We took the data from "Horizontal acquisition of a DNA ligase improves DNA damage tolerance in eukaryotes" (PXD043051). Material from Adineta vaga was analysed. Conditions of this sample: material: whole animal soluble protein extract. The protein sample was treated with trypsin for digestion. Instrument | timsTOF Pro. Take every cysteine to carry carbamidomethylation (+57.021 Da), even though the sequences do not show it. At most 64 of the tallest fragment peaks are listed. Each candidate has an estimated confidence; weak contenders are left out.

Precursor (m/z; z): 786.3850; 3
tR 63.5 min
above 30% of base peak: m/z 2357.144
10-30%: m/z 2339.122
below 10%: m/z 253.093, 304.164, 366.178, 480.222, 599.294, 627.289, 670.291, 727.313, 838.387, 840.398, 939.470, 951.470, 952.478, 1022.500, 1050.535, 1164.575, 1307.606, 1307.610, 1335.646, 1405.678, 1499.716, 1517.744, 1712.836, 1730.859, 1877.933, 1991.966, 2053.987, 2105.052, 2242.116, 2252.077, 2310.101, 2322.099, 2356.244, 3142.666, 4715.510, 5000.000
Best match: DHLNFPNLAGNNPLIGHNDER - 99%
PTMs: none
Elemental formula: C101H153N33O33
Theoretical neutral mass: 2356.1309 Da
Precursor mass error: +1.0 ppm
Intensity explained: 83%
Marked peaks: 2357.144 [prec]; 1730.859 [y16]; 727.313 [y6]; 1050.535 [y9]; 1991.966 [y18]; 2105.052 [y19]; 627.289 [b5]; 2053.987 [b19]; 1877.933 [y17]; 1307.610 [b12]; 840.398 [y7]; 939.470 [y17++]; 2242.116 [y20]; 1335.646 [y12]; 480.222 [b4]; 366.178 [b3]; 304.164 [y2]; 1022.500 [b9]; 838.387 [b7]; 1517.744 [b14]; 951.470 [b8]; 253.093 [b2]; 1712.836 [y16-H2O]; 599.294 [a5]; 670.291 [y5]; 1164.575 [y10]